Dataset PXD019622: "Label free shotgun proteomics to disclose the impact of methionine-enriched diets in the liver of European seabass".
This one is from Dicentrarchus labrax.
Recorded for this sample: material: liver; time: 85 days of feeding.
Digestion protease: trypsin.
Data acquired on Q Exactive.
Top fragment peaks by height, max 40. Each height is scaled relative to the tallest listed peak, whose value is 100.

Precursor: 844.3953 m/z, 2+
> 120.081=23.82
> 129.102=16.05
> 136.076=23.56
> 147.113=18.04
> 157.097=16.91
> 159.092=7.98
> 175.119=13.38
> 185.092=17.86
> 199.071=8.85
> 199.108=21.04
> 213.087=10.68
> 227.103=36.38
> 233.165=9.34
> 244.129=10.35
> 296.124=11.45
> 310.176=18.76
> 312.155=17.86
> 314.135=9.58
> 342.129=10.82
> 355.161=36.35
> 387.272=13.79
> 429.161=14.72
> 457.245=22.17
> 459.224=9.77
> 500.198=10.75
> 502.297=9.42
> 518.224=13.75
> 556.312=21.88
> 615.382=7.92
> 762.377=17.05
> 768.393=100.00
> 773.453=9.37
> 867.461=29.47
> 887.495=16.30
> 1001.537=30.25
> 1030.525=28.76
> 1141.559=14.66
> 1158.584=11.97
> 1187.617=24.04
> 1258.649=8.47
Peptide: ESSPEQYVPDVFYK
Confidence in the match: 0.98
PTMs: none; Intensity explained: 72%; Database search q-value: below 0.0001; Protein's organism: Dicentrarchus labrax; Precursor neutral mass: 1686.776 Da
Peaks accounted for: 768.39 y6; 227.10 internal-PE; 355.16 internal-PEQ; 867.46 y7; 1030.53 y8; 120.08 immonium F; 136.08 immonium Y; 457.25 y3; 556.31 y4; 199.11 internal-PE-CO; 310.18 y2; 147.11 y1; 185.09 internal-SP; 312.16 internal-VPD; 157.10 internal-SP-CO; 129.10 y1-H2O; 1141.56 y9-NH3; 518.22 internal-PEQY; 1158.58 y9; 296.12 internal-SPE-H2O; 213.09 internal-PD; 459.22 internal-PDVF; 314.14 internal-SPE; 199.07 b2-H2O